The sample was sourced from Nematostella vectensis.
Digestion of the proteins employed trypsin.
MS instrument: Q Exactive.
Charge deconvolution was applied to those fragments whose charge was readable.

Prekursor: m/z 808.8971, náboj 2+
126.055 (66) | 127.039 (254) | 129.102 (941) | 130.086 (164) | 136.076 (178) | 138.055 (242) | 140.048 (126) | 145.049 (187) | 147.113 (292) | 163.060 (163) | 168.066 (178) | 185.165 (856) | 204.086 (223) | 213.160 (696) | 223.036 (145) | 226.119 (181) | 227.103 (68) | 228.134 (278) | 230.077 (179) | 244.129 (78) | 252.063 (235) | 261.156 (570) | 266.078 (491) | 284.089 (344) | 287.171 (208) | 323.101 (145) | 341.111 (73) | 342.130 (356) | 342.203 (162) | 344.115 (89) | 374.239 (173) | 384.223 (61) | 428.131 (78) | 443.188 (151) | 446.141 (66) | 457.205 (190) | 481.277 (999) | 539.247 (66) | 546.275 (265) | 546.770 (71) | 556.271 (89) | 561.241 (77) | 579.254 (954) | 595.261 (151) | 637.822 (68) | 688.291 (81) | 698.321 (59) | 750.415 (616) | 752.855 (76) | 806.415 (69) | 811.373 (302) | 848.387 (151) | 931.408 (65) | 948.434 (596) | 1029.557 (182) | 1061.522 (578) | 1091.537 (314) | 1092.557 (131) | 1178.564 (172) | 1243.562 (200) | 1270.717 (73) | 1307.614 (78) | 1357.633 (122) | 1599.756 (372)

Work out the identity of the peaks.
147.113 -> y1 +K | 261.156 -> y2 +N | 374.239 -> y3 +L | 811.373 -> y6 +NC[Carbamidomethyl]Y | 948.434 -> y7 +H | 1061.522 -> y8 +L | 637.822 -> y10++ +NV | 228.134 -> b2 +IN | 457.205 -> b4 +DN | 556.271 -> b5 +V | 806.415 -> b7 +LH | 1243.562 -> b10 +NC[Carbamidomethyl]Y | 129.102 -> y1-H2O | 130.086 -> y1-NH3 | 244.129 -> y2-NH3 | 931.408 -> y7-NH3 | 539.247 -> b5-NH3 | 443.188 -> int. NDNV | 136.076 -> immonium Y

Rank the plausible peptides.
INDNVLHNC[Carbamidomethyl]YLNK
Posterior probability: 0.99
Competing matches: none in contention

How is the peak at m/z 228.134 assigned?
m/z: 228.134 | Ion: b2 | Description: the first 2 residues (IN), charge 1+

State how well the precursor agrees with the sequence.
We calculate m/z 808.8961, so the error is +1.2 ppm.

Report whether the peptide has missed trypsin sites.
Missed cleavages: none.

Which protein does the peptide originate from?
GDP-L-fucose synthase (NEMVEDRAFT_v1g124032, A7SMS4), residues 103 to 115.